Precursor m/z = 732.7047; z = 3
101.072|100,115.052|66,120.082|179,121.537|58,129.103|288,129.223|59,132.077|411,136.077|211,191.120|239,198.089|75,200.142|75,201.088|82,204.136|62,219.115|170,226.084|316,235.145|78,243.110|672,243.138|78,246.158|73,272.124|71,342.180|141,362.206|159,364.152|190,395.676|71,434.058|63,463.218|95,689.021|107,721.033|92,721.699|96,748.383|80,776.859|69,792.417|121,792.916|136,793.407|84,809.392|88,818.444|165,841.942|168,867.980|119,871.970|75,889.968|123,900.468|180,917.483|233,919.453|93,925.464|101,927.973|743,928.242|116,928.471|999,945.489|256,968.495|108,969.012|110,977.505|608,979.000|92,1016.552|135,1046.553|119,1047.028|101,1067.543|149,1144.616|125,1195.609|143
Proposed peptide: NQVGDVMASVKDAYEKVSAGK, probability 0.90
Molecular formula: C93H154N26O33S | Precursor error: +1.4 ppm | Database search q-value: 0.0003 | Source protein: DRTGG domain-containing protein (C3Y92_14175, A0A4P6HNG3) | Protein positions: 87-107 | Neutral mass: 2195.092 Da | Order not shown by the fragments: N1-Q2, G4-D5, M7-K11, D12-V17, S18-A19, G20-K21
Assignments: 101.07 is imm(Q), 129.10 is y1-H2O, 136.08 is imm(Y), 204.14 is y2, 226.08 is b2-NH3, 243.11 is b2, 272.12 is int(VGD), 342.18 is b3, 362.21 is y4, 364.15 is int(AYE), 792.42 is y15++, 792.92 is y15++ M+1, 841.94 is y16++, 919.45 is y18-NH3++, 927.97 is y18++, 928.47 is y18++ M+1, 968.50 is y19-H2O++, 977.51 is y19++, 1067.54 is y10

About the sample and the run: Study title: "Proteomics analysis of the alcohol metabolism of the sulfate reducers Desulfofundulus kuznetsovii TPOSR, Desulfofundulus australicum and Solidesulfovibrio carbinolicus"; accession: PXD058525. Enzyme used for proteolysis: trypsin. Acquisition details: instrument Orbitrap Exploris 480, fragmentation HCD.